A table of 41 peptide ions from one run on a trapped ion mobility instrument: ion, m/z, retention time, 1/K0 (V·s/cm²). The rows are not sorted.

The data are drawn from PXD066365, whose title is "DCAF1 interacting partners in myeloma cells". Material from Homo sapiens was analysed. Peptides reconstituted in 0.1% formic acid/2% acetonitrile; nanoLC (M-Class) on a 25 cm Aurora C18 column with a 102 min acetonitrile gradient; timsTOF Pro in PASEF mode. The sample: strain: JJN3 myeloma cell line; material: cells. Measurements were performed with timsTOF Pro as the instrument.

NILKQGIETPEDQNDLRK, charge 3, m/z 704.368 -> 1/K0 0.926, RT 53.5 min
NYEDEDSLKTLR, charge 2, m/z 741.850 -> 1/K0 0.966, RT 50.5 min
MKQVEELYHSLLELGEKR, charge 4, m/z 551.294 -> 1/K0 0.806, RT 92.8 min
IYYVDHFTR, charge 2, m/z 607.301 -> 1/K0 0.902, RT 57.0 min
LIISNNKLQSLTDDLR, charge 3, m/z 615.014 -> 1/K0 0.836, RT 85.5 min
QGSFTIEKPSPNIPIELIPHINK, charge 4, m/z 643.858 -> 1/K0 0.931, RT 93.4 min
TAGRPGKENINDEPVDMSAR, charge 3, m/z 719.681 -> 1/K0 0.874, RT 42.3 min
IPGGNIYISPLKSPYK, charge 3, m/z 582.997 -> 1/K0 0.867, RT 75.8 min
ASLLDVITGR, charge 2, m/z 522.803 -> 1/K0 0.838, RT 61.2 min
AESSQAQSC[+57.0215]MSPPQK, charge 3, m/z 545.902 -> 1/K0 0.807, RT 42.9 min
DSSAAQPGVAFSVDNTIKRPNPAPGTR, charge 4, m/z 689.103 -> 1/K0 0.956, RT 66.1 min
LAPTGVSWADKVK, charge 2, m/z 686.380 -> 1/K0 1.021, RT 58.1 min
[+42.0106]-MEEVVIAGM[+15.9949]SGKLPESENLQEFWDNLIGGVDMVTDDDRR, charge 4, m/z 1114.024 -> 1/K0 1.169, RT 118.8 min
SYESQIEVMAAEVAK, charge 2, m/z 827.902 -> 1/K0 1.015, RT 94.5 min
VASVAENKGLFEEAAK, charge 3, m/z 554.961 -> 1/K0 0.854, RT 55.1 min
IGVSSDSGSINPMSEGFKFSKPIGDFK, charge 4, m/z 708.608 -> 1/K0 0.907, RT 90.3 min
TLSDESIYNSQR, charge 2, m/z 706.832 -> 1/K0 0.948, RT 49.5 min
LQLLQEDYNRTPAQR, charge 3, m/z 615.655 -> 1/K0 0.833, RT 59.8 min
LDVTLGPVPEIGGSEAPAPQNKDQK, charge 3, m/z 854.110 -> 1/K0 0.971, RT 83.0 min
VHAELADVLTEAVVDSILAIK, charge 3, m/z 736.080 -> 1/K0 0.996, RT 118.8 min
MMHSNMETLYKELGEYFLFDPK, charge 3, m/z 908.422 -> 1/K0 1.002, RT 108.5 min
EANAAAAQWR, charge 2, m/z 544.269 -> 1/K0 0.818, RT 38.3 min
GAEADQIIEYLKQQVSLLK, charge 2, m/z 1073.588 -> 1/K0 1.319, RT 110.6 min
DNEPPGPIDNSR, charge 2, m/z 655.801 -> 1/K0 0.920, RT 41.1 min
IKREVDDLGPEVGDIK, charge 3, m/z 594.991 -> 1/K0 0.816, RT 55.5 min
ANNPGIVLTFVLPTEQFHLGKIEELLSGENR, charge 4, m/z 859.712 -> 1/K0 1.002, RT 112.6 min
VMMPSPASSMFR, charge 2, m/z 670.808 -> 1/K0 0.923, RT 80.9 min
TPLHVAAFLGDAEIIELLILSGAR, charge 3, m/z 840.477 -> 1/K0 1.072, RT 118.8 min
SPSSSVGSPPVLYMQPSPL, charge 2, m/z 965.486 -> 1/K0 1.099, RT 99.4 min
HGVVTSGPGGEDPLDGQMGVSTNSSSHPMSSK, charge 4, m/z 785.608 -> 1/K0 0.967, RT 61.8 min
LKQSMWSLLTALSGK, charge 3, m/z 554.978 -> 1/K0 0.827, RT 101.0 min
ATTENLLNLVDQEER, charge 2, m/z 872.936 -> 1/K0 1.064, RT 91.1 min
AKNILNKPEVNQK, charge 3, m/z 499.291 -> 1/K0 0.775, RT 31.8 min
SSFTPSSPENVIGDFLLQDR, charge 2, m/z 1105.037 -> 1/K0 1.196, RT 108.7 min
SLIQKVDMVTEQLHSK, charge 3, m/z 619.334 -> 1/K0 0.874, RT 75.7 min
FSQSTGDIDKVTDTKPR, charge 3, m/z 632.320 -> 1/K0 0.877, RT 45.1 min
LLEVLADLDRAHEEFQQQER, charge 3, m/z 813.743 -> 1/K0 0.972, RT 94.0 min
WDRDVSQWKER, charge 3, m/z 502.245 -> 1/K0 0.788, RT 44.2 min
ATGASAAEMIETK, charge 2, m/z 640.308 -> 1/K0 0.912, RT 49.0 min
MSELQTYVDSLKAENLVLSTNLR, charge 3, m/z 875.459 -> 1/K0 0.993, RT 104.3 min
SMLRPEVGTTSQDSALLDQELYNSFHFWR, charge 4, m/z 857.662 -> 1/K0 0.998, RT 106.3 min